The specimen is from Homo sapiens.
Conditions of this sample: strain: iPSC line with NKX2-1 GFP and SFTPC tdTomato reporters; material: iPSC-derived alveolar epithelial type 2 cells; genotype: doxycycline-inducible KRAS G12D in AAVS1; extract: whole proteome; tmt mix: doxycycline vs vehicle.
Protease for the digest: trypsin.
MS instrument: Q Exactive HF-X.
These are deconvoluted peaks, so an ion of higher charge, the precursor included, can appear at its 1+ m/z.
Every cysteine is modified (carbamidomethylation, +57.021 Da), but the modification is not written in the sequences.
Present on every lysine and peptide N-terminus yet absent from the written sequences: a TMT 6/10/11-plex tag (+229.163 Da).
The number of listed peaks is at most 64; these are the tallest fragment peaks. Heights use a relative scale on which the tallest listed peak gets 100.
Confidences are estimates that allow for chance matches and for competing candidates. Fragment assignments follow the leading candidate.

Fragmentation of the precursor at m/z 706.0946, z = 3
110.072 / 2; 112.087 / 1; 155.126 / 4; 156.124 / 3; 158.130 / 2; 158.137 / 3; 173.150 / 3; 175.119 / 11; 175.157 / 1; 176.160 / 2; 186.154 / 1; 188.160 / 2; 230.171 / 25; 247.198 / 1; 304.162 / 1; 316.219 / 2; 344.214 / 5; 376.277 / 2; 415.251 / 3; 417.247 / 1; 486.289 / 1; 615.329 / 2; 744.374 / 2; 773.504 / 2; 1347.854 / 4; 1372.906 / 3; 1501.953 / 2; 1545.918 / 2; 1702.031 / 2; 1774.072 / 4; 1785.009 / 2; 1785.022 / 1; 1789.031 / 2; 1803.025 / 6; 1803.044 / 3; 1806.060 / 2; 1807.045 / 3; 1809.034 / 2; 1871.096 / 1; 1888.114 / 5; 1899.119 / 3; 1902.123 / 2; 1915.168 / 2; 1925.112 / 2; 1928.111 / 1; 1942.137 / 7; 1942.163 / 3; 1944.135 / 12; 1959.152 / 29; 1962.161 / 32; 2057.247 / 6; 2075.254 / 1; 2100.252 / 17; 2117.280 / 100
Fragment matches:
175.119,y1
304.162,y2
417.247,y3
1372.906,y7
1501.953,y8
1702.031,y10
344.214,b1
415.251,b2
486.289,b3
615.329,b4
744.374,b5
1942.163,b11
316.219,a1
112.087,Imm-R-17
230.171,cleaved tag
Best hit: NAAEEQKLKLER
Match probability: 0.90
Lower-ranked matches: nothing close
PTMs: only the fixed ones
Formula: C84[13C]12H165N22[15N]3O27
Precursor mass error: -0.0 ppm
Intensity explained: 19%
Cleavages seen: 8 of 11
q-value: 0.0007
Protein's organism: Homo sapiens
Precursor neutral mass: 2115.262 Da
Stretches of unproven order: Q6-K9